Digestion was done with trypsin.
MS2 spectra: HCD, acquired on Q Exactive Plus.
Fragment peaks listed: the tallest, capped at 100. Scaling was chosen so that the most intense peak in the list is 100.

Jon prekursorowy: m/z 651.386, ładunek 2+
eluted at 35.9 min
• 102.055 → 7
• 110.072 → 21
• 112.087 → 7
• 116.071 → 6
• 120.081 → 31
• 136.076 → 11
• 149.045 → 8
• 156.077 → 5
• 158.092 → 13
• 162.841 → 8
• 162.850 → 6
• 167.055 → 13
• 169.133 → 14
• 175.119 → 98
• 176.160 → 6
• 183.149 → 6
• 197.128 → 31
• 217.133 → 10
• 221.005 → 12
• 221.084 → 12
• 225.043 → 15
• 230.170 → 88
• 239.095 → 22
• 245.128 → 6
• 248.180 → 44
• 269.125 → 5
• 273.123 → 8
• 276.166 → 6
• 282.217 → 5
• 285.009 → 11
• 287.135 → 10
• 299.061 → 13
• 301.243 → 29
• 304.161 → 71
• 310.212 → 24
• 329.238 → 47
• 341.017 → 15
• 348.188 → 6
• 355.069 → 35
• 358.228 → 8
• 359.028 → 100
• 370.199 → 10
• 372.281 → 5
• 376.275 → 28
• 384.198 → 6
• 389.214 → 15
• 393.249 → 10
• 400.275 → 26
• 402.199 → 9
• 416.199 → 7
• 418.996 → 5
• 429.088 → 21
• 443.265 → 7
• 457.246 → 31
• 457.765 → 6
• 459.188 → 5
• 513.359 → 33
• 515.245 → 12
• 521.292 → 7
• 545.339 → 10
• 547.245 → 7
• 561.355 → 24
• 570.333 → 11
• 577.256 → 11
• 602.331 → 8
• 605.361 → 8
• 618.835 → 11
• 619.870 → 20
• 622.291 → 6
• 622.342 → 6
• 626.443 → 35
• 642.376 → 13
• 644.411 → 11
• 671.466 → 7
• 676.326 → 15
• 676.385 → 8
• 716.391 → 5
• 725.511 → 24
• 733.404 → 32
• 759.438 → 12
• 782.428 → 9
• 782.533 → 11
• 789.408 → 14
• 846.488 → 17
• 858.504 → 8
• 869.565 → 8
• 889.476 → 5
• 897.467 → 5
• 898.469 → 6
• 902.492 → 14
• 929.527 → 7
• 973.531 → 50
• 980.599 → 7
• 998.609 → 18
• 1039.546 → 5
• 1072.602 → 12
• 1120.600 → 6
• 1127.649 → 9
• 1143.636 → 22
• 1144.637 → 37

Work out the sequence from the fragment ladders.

Neutral precursor mass: 1300.757 Da, from m/z 651.386 at charge 2+.

y-ion series, C-terminus onward, starting at 19.018 (water plus a proton):
y1 175.119: +156.101 = R
y2 304.161: +129.042 = E
y ion 577.256: +273.095 = a mass that would fit C(+57.02) + L/I, or S + W
y ion 676.326: +99.070 = V
y ion 789.408: +113.082 = L/I
y ion 902.492: +113.084 = L/I
y ion 973.531: +71.039 = A
Going from the last y ion to the whole peptide (MH+): 328.23 = V with the terminal +229.16

In the b series, reading runs from the N-terminus and begins at a proton (1.007):
b1 329.238: +328.231 = V with the terminal +229.16
b2 400.275: +71.037 = A
b3 513.359: +113.084 = L/I
b4 626.443: +113.084 = L/I
b5 725.511: +99.068 = V
b6 782.533: +57.022 = G
b7 869.565: +87.032 = S
b8 998.609: +129.044 = E
b9 1127.649: +129.040 = E
Beyond the last b ion, up to the whole peptide (MH+, less water): 156.11 = R

[+229.1629]-VALIVGSEER matches; calculated mass 1300.755 Da. The steps do not tell L from I, so the letters chosen there are not shown by the ladders.

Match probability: 0.99
Peak identities: {"175.119": "y1", "230.170": "whole tag", "304.161": "y2", "973.531": "y9", "329.238": "b1", "626.443": "b4", "513.359": "b3", "301.243": "a1", "400.275": "b2", "725.511": "b5", "998.609": "b8", "676.326": "y6", "902.492": "y8", "789.408": "y7", "642.376": "precursor-H2O++", "158.092": "y1-NH3", "782.533": "b6", "577.256": "y5", "287.135": "y2-NH3", "1127.649": "b9", "869.565": "b7", "112.087": "Imm-R-NH3", "980.599": "b8-H2O", "102.055": "Imm-E", "372.281": "a2"}